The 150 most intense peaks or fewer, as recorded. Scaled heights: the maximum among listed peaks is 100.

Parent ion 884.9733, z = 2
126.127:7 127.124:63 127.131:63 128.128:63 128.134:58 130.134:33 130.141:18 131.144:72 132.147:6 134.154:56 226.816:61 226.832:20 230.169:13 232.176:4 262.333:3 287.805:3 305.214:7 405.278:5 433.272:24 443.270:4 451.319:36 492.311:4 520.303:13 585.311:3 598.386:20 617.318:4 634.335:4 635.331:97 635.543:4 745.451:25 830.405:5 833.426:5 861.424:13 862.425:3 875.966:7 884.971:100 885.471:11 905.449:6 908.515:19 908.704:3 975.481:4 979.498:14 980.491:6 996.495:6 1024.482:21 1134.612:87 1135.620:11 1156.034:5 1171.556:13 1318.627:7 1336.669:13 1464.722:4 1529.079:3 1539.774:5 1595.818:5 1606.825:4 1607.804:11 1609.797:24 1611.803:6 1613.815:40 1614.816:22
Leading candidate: (tmtpro)-QSDPEYFFK(tmtpro)
Match confidence: very strong, 99%
PTMs: a TMTpro tag on the N-terminus and a TMTpro tag on K9; Formula: C71[13C]14H123N13[15N]4O23; Monoisotopic mass: 1767.9329 Da; Precursor error: -0.5 ppm; Matched intensity: 77%; Bonds covered: 7 of 8; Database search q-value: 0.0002; Measured neutral mass: 1767.932 Da; Residues the ladder does not order: P4-E5
Peak identities: {"126.127": "tag reporter", "127.124": "tag reporter", "127.131": "tag reporter", "128.128": "tag reporter", "128.134": "tag reporter", "130.134": "tag reporter", "130.141": "tag reporter", "131.144": "tag reporter", "132.147": "tag reporter", "134.154": "tag reporter", "305.214": "intact tag", "405.278": "a1", "433.272": "b1", "451.319": "y1", "492.311": "a2", "520.303": "b2", "598.386": "y2", "617.318": "b3-H2O", "635.331": "b3", "745.451": "y3", "833.426": "a5", "861.424": "b5", "862.425": "b5 M+1", "875.966": "prec-H2O++", "884.971": "prec++", "885.471": "prec++ M+1", "908.515": "y4", "996.495": "a6", "1024.482": "b6", "1134.612": "y6", "1135.620": "y6 M+1", "1171.556": "b7", "1318.627": "b8", "1336.669": "y8"}

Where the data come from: The proteins had been digested by trypsin. For these measurements the instrument was Orbitrap Fusion Lumos.